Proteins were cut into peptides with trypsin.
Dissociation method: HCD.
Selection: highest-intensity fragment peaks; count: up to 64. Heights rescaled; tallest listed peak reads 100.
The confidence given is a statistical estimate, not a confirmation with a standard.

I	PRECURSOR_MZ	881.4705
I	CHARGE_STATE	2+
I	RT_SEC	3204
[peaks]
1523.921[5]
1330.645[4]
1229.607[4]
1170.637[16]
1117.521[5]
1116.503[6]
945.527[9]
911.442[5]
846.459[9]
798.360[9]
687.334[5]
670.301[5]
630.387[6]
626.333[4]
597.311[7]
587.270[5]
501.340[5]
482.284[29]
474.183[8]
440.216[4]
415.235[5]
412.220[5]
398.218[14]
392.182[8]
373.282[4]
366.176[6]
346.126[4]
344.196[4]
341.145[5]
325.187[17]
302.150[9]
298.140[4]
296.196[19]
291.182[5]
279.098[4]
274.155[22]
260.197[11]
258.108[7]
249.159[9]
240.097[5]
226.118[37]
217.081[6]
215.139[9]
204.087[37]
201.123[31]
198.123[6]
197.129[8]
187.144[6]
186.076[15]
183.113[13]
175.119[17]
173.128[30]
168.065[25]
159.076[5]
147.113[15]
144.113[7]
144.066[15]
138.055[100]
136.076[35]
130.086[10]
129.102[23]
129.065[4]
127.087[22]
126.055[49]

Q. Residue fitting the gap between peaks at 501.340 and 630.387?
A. The gap is 129.047, which matches glutamate (E), residue mass 129.043.

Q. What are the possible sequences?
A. LSIYDPQVSEEQILK, very high, 99%

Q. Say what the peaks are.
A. {"y1": 147.113, "y2": 260.197, "y3": 373.282, "y4": 501.340, "y5": 630.387, "y7": 846.459, "y8": 945.527, "y10": 1170.637, "b2": 201.123, "y1-H2O": 129.102, "y1-NH3": 130.086, "b2-H2O": 183.113, "b3-H2O": 296.196, "a2": 173.128, "int PQV": 325.187, "int DPQ": 341.145, "int SEE": 346.126, "int IYD": 392.182, "int PQVS": 412.220, "int DPQV": 440.216, "int SEEQ": 474.183, "int PQVSEE": 670.301, "immonium Y": 136.076}